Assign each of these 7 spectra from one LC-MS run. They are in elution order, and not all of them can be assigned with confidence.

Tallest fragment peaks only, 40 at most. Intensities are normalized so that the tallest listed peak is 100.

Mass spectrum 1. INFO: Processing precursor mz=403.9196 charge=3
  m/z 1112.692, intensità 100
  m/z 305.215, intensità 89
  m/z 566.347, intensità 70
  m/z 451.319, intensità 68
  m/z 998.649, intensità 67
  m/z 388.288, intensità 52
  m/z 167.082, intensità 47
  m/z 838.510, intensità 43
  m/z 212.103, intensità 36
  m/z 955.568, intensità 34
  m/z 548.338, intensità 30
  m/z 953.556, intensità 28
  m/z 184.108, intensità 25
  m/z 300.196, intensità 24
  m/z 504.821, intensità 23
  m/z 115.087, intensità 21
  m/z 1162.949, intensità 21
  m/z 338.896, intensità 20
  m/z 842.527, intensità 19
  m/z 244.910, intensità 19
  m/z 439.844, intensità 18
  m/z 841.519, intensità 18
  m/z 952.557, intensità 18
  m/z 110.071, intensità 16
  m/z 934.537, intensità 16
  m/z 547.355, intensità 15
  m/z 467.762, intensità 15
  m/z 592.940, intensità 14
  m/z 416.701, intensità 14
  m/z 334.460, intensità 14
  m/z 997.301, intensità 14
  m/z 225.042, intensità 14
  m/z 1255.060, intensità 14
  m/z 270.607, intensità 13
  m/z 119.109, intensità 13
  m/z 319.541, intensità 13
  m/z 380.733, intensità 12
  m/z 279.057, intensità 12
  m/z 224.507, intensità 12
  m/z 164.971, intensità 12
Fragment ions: -
Rank 1: unidentified
Neutral mass: 1208.737 Da

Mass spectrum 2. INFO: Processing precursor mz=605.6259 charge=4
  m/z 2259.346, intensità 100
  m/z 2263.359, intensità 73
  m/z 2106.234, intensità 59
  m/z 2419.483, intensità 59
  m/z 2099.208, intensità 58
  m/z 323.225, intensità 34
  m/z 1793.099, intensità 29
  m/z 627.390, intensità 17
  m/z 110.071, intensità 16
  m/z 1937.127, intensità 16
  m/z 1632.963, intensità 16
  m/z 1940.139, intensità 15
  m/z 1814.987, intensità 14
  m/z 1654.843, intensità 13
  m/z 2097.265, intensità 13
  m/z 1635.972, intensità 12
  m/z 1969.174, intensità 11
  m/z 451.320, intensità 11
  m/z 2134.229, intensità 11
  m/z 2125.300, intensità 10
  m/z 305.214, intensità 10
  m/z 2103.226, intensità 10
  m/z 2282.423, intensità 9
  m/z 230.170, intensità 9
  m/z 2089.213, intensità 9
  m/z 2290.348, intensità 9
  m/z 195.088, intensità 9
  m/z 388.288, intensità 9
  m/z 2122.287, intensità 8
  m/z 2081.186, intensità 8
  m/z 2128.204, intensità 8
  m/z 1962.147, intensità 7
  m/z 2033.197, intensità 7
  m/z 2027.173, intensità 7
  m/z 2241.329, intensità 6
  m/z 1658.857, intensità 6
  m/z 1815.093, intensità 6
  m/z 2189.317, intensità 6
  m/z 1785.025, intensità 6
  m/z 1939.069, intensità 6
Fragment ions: -
Rank 1: unknown
Neutral mass: 2418.474 Da

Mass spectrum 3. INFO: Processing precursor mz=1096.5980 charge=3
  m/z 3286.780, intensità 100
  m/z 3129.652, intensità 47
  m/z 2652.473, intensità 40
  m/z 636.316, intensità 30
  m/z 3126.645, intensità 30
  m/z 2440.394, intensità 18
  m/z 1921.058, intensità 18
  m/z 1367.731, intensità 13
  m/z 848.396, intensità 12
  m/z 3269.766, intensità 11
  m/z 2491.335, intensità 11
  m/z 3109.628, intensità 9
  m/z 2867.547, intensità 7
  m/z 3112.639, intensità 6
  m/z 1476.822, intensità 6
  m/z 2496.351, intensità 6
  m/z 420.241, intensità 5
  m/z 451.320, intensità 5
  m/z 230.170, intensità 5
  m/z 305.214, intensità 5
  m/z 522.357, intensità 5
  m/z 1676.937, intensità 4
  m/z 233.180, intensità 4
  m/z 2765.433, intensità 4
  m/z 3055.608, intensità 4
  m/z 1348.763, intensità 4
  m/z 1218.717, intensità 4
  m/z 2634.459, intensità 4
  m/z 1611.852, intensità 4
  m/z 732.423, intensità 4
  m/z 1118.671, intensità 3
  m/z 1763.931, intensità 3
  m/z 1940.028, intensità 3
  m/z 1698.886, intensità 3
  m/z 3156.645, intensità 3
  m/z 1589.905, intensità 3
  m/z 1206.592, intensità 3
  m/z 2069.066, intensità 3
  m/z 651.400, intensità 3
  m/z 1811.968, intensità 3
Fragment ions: -
Rank 1: unassigned
Neutral mass: 3286.772 Da

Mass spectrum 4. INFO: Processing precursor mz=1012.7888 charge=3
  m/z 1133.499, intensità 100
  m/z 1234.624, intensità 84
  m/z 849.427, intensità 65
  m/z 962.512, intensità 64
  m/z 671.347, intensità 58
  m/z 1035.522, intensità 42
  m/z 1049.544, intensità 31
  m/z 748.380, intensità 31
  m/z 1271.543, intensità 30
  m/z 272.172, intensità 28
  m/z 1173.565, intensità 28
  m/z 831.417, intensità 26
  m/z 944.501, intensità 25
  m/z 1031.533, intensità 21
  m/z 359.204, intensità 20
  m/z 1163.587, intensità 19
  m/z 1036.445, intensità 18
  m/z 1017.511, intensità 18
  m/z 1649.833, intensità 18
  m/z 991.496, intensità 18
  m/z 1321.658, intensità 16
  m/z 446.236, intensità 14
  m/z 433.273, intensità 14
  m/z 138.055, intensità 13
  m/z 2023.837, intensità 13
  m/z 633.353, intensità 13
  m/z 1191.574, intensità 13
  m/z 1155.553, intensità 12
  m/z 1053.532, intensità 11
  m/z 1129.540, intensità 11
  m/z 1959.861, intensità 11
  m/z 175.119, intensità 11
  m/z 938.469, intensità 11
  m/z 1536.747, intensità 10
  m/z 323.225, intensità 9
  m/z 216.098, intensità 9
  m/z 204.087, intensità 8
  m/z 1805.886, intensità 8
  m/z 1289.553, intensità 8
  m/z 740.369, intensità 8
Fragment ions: -
Rank 1: unidentified
Neutral mass: 3035.345 Da

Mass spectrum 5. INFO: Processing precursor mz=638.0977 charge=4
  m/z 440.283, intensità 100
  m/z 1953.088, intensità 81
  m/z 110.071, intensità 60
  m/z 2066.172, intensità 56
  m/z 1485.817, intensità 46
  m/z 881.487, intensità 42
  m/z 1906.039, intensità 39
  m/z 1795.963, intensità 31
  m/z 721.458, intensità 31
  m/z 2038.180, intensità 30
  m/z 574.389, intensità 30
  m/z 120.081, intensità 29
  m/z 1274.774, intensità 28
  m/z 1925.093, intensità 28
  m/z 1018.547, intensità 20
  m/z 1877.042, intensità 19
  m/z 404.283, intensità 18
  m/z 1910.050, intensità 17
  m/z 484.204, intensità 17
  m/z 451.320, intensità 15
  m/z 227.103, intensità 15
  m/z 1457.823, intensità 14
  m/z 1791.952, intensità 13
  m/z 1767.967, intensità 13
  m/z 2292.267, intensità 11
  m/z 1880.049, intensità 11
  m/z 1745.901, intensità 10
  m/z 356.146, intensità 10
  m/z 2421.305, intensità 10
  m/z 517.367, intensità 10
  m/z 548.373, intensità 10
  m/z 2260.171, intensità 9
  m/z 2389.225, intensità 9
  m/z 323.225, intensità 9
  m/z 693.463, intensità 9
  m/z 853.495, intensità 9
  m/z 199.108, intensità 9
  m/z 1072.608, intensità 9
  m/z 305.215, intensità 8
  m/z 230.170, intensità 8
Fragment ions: -
Rank 1: no peptide assigned
Neutral mass: 2548.362 Da

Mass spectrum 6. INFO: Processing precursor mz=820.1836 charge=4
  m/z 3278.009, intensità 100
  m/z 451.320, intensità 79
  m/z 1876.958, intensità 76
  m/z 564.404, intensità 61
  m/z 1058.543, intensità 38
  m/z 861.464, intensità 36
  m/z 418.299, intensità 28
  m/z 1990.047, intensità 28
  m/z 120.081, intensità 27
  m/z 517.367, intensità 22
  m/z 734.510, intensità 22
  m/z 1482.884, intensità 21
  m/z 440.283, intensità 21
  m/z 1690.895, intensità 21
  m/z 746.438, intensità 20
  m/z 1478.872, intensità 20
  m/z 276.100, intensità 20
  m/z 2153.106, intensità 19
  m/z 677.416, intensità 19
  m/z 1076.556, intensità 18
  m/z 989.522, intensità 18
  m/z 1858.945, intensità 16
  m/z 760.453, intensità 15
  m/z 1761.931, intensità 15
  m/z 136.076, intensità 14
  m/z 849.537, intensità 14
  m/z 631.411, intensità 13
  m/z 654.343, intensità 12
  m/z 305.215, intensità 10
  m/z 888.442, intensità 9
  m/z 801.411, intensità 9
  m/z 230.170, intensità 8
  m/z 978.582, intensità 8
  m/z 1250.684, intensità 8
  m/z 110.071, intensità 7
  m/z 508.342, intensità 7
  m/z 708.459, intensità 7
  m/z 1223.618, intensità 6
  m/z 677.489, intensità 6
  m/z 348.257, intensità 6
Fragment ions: -
Rank 1: no reliable match
Neutral mass: 3276.705 Da

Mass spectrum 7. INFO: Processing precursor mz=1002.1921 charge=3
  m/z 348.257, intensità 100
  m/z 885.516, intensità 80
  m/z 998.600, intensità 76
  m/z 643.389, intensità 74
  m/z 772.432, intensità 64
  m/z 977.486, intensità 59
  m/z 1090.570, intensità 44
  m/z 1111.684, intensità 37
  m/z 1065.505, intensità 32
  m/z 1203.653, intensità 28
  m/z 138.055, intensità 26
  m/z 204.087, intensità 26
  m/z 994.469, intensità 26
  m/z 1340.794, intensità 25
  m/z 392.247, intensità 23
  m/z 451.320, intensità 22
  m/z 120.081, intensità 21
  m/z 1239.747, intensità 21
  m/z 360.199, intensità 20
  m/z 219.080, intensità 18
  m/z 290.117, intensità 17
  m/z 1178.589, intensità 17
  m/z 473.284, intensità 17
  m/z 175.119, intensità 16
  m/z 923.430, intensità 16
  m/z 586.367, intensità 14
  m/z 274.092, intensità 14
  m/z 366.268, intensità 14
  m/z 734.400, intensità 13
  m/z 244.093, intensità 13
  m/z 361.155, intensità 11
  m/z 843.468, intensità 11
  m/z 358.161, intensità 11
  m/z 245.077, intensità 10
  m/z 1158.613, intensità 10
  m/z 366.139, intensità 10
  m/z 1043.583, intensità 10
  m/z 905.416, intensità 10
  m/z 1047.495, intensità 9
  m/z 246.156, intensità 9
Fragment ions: -
Rank 1: not identified
Neutral mass: 3003.554 Da

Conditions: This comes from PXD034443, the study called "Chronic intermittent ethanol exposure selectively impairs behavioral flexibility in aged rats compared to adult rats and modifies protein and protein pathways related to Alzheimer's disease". Source organism: Rattus norvegicus. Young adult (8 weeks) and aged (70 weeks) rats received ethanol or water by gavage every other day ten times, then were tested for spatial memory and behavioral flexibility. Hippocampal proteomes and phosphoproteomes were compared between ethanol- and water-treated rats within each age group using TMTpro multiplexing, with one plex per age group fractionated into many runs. Recorded for this sample: material: hippocampus; time: aged (70 weeks old at start); tmt mix: ethanol gavage and water gavage rats; fraction: 3. Cleaved with trypsin. Measured on Q Exactive HF.